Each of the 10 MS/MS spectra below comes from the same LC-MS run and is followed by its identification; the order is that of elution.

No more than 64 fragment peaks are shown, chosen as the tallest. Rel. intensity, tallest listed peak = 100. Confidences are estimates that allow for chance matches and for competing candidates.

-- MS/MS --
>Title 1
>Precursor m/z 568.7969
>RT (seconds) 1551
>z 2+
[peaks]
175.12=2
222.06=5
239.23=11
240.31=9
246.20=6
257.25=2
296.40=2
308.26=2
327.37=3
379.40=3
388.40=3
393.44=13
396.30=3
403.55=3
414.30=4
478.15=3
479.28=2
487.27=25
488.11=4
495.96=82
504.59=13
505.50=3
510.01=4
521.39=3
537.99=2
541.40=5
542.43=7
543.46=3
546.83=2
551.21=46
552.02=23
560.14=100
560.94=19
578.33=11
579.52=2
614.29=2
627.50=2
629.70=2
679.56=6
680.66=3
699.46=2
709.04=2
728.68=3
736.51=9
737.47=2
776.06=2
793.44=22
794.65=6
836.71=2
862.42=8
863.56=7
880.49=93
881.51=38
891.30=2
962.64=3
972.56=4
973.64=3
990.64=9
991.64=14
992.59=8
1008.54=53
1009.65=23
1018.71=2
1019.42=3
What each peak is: y1 = 175.12; b2-H2O = 239.23; y2 = 246.20; b2 = 257.25; y3 = 393.44; y10-H2O 2+ = 495.96; y4 = 521.39; b6-H2O = 541.40; b6-NH3 = 542.43; b6-NH3 13C = 543.46; prec-H2O 2+ = 560.14; y5 = 578.33; y5 13C = 579.52; y7 = 736.51; y7 13C = 737.47; y8 = 793.44; y9-H2O = 862.42; y9 = 880.49; y9 13C = 881.51; b10 = 962.64; y10 = 1008.54; y10 13C = 1009.65
Likeliest peptide: KQSGGTGQFAR - 99%
Matched intensity: 65% | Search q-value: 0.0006

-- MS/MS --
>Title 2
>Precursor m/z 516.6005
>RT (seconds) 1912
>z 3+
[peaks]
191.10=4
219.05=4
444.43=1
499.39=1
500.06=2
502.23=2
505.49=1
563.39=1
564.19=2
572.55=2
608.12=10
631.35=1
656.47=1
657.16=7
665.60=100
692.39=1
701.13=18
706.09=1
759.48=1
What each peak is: a2 = 191.10; b2 = 219.05; y10 2+ = 608.12; y11-NH3 2+ = 657.16; y11 2+ = 665.60; y12 2+ or b12 2+ = 701.13
Likeliest peptide: FADAQQKQENQIK - 99%
Matched intensity: 89% | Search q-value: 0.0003

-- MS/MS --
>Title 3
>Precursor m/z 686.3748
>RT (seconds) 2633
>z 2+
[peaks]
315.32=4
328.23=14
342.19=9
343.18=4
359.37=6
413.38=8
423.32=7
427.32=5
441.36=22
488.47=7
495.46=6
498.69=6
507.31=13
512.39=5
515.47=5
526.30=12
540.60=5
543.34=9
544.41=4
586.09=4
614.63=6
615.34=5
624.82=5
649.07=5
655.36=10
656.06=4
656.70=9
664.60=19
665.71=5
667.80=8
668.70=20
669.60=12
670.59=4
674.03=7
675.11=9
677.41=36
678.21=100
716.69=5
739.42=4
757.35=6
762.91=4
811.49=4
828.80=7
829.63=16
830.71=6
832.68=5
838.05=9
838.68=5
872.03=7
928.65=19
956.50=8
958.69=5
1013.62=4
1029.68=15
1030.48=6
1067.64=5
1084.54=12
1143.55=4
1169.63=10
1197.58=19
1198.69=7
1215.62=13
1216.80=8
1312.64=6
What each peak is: a3 = 315.32; y3-NH3 = 342.19; y3 = 359.37; b10 2+ = 507.31; b5-NH3 or y5-H2O = 526.30; b5 = 543.34; y6 = 615.34; prec-H2O 2+ = 677.41; prec-NH3 2+ = 678.21; b7-H2O = 739.42; b7 = 757.35; y8 = 829.63; y8 13C = 830.71; b9 = 956.50; y9 = 958.69; b10 = 1013.62; y10 = 1029.68; y10 13C = 1030.48; b11-NH3 = 1067.64; b11 = 1084.54; a12 = 1169.63; b12 = 1197.58; y12 = 1215.62; y12 13C = 1216.80
Likeliest peptide: RGEAELTAQGALR - 99%
Matched intensity: 52% | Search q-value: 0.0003

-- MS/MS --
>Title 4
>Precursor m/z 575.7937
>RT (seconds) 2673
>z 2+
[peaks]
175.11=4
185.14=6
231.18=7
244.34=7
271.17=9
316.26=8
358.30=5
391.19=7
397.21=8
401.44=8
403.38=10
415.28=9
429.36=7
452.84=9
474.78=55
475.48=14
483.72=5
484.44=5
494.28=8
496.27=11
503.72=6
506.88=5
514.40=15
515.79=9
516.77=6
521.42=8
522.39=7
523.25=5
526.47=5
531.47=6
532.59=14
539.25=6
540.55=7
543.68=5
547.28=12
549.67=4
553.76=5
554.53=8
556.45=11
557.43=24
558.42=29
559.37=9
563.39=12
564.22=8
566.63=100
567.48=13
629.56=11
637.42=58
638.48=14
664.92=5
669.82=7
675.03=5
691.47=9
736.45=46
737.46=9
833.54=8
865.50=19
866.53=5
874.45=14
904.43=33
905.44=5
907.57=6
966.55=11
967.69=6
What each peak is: y1 = 175.11; b2 = 185.14; b4-H2O = 397.21; y3 = 403.38; b4 = 415.28; y8-H2O 2+ = 474.78; b5-H2O = 496.27; b5 = 514.40; y9 2+ = 532.59; prec-H2O 2+ = 566.63; y5 = 637.42; y5 13C = 638.48; y6 = 736.45; y6 13C = 737.46; y7 = 865.50; y7 13C = 866.53; y8 = 966.55; y8 13C = 967.69
Likeliest peptide: SPTEVAYVER - 99%
Matched intensity: 49% | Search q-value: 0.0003

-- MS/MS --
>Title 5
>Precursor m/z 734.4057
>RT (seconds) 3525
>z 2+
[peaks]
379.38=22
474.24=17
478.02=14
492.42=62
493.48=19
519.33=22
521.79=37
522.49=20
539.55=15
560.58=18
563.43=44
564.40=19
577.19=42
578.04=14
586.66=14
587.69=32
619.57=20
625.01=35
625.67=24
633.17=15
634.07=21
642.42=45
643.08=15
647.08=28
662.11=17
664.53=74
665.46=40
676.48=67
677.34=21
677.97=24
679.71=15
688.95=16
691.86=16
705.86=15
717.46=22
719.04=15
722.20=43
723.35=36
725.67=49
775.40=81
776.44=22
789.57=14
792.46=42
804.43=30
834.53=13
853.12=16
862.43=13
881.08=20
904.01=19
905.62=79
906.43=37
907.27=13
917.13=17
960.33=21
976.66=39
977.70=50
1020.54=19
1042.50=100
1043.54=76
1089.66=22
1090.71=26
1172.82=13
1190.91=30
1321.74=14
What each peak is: y3 = 379.38; y4 = 492.42; y4 13C = 493.48; y9 2+ = 521.79; b5 = 563.43; b5 13C = 564.40; y11 2+ = 642.42; y6 = 664.53; y6 13C = 665.46; b6 = 676.48; b6 13C = 677.34; y12 2+ = 677.97; prec-H2O 2+ = 725.67; y7 = 792.46; b7 = 804.43; y8 = 905.62; y8 13C = 906.43; b9 = 976.66; y9 = 1042.50; y9 13C = 1043.54; b10 = 1089.66; b11-H2O = 1172.82; b12 = 1321.74
Likeliest peptide: LALQHIQGDITMK - 99%
Matched intensity: 51% | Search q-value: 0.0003

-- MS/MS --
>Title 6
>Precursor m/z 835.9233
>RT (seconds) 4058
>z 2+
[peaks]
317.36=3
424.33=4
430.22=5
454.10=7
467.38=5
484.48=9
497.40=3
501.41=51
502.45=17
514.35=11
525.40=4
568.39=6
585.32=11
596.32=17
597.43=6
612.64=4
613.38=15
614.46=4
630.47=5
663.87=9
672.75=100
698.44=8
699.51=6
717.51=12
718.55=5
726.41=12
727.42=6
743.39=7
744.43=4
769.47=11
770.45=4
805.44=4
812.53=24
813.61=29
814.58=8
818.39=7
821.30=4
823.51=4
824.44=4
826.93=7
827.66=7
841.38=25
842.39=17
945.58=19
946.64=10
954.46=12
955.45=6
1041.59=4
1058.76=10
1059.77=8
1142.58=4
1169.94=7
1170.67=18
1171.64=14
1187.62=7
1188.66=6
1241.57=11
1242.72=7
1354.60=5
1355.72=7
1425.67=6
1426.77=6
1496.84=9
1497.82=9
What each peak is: y3 = 317.36; b4-NH3 = 467.38; y5-NH3 or b4 = 484.48; y5 = 501.41; y5 13C = 502.45; a5 = 585.32; b5-NH3 = 596.32; b5-NH3 13C = 597.43; b5 = 613.38; b5 13C = 614.46; y6 = 630.47; y12 2+ = 672.75; a6 = 698.44; y7 = 717.51; y7 13C = 718.55; b6 = 726.41; b6 13C = 727.42; y8-H2O = 812.53; b7-H2O = 823.51; b7 = 841.38; b7 13C = 842.39; y9 = 945.58; y9 13C = 946.64; b8 = 954.46; b8 13C = 955.45; b9 = 1041.59; y10 = 1058.76; a10 = 1142.58; b10 = 1170.67; b10 13C = 1171.64; y11 = 1187.62; y11 13C = 1188.66; b11 = 1241.57; b11 13C = 1242.72; b12 = 1354.60; b13 = 1425.67; b13 13C = 1426.77; b14 = 1496.84; b14 13C = 1497.82
Likeliest peptide: [Gln->pyro-Glu]-QTDRELDLSEALAAR - 99%
Matched intensity: 74% | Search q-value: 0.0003

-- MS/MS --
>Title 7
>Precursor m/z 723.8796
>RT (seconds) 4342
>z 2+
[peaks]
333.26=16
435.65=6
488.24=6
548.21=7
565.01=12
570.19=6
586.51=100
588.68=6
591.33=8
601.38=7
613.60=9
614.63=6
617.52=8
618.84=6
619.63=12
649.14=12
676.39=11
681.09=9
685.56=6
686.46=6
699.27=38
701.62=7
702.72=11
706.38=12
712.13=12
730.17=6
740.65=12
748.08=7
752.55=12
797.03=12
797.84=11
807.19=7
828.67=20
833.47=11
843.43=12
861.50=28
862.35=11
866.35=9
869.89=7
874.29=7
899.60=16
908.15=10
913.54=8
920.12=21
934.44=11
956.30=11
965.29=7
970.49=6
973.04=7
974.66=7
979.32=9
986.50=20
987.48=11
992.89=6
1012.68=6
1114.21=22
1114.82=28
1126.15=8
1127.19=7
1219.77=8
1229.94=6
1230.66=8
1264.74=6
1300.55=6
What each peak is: y3 = 333.26; b5 = 548.21; y6 = 586.51; a6 = 591.33; b6-H2O = 601.38; b6 = 619.63; y7 = 699.27; y8 = 828.67; b8-H2O = 843.43; b8 = 861.50; b8 13C = 862.35; y9 = 899.60; y10 = 986.50; y10 13C = 987.48; b11 = 1114.82; b12 = 1229.94; b13 = 1300.55
Likeliest peptide: AFELSAELPGVDAK - 99%
Matched intensity: 45% | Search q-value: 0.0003

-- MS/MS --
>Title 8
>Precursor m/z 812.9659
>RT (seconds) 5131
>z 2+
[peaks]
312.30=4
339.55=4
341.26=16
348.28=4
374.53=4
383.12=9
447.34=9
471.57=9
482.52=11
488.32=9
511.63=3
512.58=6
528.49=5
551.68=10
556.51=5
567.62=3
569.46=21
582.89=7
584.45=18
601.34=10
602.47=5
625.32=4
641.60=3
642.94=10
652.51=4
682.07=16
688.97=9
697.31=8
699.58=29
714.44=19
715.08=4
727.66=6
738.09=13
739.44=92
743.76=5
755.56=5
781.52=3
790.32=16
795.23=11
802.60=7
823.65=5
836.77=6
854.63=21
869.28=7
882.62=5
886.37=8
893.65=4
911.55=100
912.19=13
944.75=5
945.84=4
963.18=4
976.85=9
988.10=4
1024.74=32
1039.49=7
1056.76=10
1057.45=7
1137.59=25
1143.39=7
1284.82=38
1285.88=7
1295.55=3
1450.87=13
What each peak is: y2 = 312.30; b3 = 341.26; y3 = 383.12; y9-H2O 2+ = 447.34; y4 = 482.52; b4 = 488.32; y5 = 569.46; b5-NH3 = 584.45; b5 = 601.34; b5 13C = 602.47; y12 2+ = 642.94; b6-NH3 = 697.31; y13 2+ = 699.58; b6 = 714.44; y7 = 739.44; y8 = 854.63; b8 = 886.37; y9-H2O = 893.65; y9 = 911.55; y10 = 1024.74; b10 = 1056.76; y11 = 1137.59; y12 = 1284.82; b14 = 1450.87
Likeliest peptide: NIIFLLGDGLSVAHR - 99%
Matched intensity: 67% | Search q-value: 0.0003

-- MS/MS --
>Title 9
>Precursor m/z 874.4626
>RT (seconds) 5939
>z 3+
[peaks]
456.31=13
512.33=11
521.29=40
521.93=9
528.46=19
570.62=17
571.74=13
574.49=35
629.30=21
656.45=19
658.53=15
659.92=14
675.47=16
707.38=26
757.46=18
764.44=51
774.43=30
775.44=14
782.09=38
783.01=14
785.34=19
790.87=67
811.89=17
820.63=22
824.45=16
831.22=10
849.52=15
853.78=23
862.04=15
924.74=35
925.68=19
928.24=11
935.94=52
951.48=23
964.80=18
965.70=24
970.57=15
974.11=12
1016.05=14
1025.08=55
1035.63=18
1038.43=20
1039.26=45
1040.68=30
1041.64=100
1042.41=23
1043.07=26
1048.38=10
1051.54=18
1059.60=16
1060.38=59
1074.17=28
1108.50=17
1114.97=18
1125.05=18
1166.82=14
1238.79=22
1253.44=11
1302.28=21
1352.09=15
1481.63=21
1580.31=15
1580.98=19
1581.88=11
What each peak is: y10 2+ = 521.29; y5 = 574.49; y6 = 675.47; y7-NH3 = 757.46; y7 = 774.43; y7 13C = 775.44; b14-H2O 2+ = 782.09; b14 2+ = 790.87; b7 = 824.45; b17 2+ = 924.74; b18 2+ = 974.11; y19 2+ = 1038.43; y10 = 1041.64; b20 2+ = 1060.38; b21 2+ = 1125.05; b13 = 1481.63; b14 = 1580.98; b14 13C = 1581.88
Likeliest peptide: AEMTLYDTPAQLFVPAVVTAENLK - 90%
Matched intensity: 38% | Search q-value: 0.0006

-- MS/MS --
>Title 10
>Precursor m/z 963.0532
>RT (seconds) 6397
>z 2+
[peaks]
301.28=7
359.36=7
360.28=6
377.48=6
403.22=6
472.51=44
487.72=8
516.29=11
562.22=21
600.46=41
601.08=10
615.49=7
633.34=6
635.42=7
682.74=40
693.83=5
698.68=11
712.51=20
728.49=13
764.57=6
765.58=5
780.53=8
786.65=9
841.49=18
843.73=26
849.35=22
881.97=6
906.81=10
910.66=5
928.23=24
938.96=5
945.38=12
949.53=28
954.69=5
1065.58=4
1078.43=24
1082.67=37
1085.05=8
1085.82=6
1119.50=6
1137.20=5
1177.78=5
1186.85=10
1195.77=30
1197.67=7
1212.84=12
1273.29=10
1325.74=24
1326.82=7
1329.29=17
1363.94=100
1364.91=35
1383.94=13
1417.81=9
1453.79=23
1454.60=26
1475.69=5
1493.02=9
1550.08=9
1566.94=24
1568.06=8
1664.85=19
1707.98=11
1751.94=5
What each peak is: y3 = 359.36; y4 = 472.51; b5 = 562.22; y6 = 600.46; y13 2+ = 682.74; b7-H2O = 712.51; y7 = 728.49; y8 = 841.49; y16 2+ = 849.35; y9 = 954.69; y10 = 1082.67; y11-H2O = 1177.78; y11 = 1195.77; b11 = 1197.67; b12 = 1325.74; b12 13C = 1326.82; y13 = 1363.94; y13 13C = 1364.91; b14 = 1453.79; y14 = 1493.02; y15 = 1550.08; b15 = 1566.94; b15 13C = 1568.06
Likeliest peptide: DLFGEPALQLIQGAIALR - 99%
Matched intensity: 56% | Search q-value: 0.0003

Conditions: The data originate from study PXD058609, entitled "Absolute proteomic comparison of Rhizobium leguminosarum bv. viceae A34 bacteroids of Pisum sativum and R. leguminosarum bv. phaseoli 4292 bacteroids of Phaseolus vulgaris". Experimental condition: material: root nodule bacteroids. Cleaved with trypsin. MS/MS on LTQ Orbitrap, fragmentation by CID. Fragment masses are of low resolution, good to about 0.5 m/z.